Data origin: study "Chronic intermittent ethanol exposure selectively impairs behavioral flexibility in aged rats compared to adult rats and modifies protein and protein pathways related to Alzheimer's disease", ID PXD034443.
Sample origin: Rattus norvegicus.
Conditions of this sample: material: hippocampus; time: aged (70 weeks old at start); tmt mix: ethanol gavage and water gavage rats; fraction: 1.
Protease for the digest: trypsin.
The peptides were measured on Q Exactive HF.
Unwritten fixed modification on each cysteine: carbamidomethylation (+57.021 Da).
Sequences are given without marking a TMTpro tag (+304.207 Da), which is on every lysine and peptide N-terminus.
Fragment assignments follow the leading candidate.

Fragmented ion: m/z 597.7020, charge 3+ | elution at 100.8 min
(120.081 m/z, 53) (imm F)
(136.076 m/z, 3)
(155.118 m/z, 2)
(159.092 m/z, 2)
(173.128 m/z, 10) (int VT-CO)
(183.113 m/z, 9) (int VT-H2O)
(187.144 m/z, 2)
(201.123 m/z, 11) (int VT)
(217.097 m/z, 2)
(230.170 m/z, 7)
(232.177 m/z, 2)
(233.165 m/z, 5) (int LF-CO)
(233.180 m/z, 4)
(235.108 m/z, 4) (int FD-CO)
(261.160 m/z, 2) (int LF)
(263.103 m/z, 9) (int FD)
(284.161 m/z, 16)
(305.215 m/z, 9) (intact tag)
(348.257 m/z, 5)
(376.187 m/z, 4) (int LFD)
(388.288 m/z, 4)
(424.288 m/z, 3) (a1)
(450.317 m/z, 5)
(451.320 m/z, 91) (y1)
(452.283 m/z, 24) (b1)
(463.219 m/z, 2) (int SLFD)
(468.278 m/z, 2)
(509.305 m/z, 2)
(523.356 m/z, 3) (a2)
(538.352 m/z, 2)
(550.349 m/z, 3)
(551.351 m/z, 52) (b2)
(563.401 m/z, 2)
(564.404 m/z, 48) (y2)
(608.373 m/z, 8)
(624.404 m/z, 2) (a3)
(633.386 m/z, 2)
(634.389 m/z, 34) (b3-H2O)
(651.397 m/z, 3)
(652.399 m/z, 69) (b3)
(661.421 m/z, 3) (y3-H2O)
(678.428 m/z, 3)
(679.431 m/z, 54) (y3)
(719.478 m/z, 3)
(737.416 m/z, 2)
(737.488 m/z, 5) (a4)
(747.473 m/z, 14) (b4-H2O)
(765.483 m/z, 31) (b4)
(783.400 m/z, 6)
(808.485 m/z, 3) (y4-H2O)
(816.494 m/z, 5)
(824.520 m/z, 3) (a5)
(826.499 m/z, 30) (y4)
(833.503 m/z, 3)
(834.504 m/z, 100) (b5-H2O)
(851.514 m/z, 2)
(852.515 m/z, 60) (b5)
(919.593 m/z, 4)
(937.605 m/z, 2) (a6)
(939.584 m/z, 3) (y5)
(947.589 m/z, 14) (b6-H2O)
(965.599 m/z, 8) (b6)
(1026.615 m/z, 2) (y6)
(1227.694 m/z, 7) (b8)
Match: FVTLSLFDIK
Conf.: 0.99
PTMs: only the fixed ones
Chemical formula: C74[13C]14H141N13[15N]4O21
Theoretical neutral mass: 1790.0839 Da
Error: +0.1 ppm
Share of listed intensity explained: 88%
Backbone bonds with an ion: 9 of 9
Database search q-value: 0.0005
Protein: Dedicator of cytokinesis 9 (Dock9, F1LSM8)
Precursor neutral mass: 1790.084 Da